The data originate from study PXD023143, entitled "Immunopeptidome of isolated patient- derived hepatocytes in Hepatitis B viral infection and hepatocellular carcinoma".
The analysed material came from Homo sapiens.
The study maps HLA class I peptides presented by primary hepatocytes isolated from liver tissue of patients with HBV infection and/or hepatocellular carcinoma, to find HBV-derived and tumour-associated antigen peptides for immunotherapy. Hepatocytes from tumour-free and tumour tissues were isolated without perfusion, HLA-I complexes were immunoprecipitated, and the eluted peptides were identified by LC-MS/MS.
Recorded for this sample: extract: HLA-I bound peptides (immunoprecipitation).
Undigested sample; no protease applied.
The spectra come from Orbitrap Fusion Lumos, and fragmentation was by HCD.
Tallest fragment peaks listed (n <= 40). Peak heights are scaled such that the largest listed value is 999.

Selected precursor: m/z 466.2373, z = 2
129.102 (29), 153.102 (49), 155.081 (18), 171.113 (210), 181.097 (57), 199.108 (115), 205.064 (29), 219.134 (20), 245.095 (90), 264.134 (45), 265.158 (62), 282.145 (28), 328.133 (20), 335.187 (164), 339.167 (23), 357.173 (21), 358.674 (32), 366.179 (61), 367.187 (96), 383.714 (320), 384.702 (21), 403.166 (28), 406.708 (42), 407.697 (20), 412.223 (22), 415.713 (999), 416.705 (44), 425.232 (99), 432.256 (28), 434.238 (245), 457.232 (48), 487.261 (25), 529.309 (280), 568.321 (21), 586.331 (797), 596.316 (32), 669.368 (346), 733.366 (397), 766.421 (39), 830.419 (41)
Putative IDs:
  TPM[+15.9949]GPGRTV (very high, 99%)
Modified residues: oxidation on M3 | Chemical formula: C38H66N12O13S | Mass error: +0.8 ppm | Matched intensity: 92% | Backbone bonds with an ion: 7 of 8 | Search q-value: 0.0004 | Protein match: Galectin-8 (LGALS8, O00214) | Species: Homo sapiens | Observed mass: 930.460 Da
Ion assignments: 219.134 y2, 432.256 y4, 529.309 y5, 265.158 y5++, 586.331 y6, 733.366 y7, 367.187 y7++, 830.419 y8, 415.713 y8++, 199.108 b2, 403.166 b4, 357.173 b7++, 407.697 b8++, 568.321 y6-H2O, 669.368 y7-CH4SO, 335.187 y7-CH4SO++, 358.674 y7-NH3++, 766.421 y8-CH4SO, 383.714 y8-CH4SO++, 406.708 y8-H2O++, 181.097 b2-H2O, 282.145 b3-CH4SO, 328.133 b3-H2O, 339.167 b4-CH4SO, 171.113 a2, 434.238 precursor-CH4SO++, 457.232 precursor-H2O++, 155.081 internal GP, 205.064 internal M[+15.9949]G, 245.095 internal PM[+15.9949]